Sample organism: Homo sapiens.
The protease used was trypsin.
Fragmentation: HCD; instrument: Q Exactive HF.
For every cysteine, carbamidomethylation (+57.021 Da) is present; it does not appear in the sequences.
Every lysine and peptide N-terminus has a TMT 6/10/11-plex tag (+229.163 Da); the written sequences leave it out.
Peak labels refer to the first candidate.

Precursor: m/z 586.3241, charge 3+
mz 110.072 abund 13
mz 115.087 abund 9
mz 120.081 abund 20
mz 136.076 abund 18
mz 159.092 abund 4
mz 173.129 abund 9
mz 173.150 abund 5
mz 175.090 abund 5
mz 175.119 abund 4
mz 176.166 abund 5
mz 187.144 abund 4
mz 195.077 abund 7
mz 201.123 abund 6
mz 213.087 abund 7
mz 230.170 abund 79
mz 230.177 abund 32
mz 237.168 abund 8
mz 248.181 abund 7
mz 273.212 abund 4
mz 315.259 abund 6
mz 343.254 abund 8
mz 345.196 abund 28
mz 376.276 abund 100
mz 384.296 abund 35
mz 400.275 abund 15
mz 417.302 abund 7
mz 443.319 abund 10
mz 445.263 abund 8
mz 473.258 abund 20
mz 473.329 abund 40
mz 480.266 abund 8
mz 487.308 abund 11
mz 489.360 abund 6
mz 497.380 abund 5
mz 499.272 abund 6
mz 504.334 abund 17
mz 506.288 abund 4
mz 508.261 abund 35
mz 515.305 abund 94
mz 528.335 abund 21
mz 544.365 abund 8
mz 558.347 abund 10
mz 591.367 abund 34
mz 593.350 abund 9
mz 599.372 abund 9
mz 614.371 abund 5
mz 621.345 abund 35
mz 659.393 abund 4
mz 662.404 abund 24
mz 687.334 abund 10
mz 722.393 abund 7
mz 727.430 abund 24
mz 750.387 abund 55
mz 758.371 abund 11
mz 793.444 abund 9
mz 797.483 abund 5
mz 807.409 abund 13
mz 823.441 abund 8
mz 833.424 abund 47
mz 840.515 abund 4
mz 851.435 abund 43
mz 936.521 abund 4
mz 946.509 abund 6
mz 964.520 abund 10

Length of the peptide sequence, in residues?
Peptide length = 11 residues.

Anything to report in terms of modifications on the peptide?
No, there is none to report.

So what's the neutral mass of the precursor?
A neutral mass of 1755.950 Da follows from (m/z − 1.00728) × 3.

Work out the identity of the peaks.
y1+ +K (376.276); y2+ +Q (504.334); y3+ +S (591.367); y4+ +A (662.404); y5+ +M (793.444); b1+ +D (345.196); b2+ +Y (508.261); b3+ +L (621.345); b4+ +E (750.387); b5+ +T (851.435); b6+ +L (964.520); y2-NH3+ (487.308); b5-H2O+ (833.424); b6-H2O+ (946.509); a2+ (480.266); a3+ (593.350); a4+ (722.393); a5+ (823.441); a6+ (936.521); Imm-Y (136.076); tag ion (230.170)

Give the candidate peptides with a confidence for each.
- DYLETLMASQK - 0.99

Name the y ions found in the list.
y1, y2, y3, y4 and y5.

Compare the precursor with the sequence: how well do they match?
Calc. m/z 586.3234, error +1.3 ppm.

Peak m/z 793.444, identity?
The identity of the m/z 793.444 peak is y5+: the last 5 residues (MASQK), charge 1+.

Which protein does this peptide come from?
tRNA-dihydrouridine(47) synthase [NAD(P)(+)]-like (DUS3L, Q96G46), residues 609 to 619.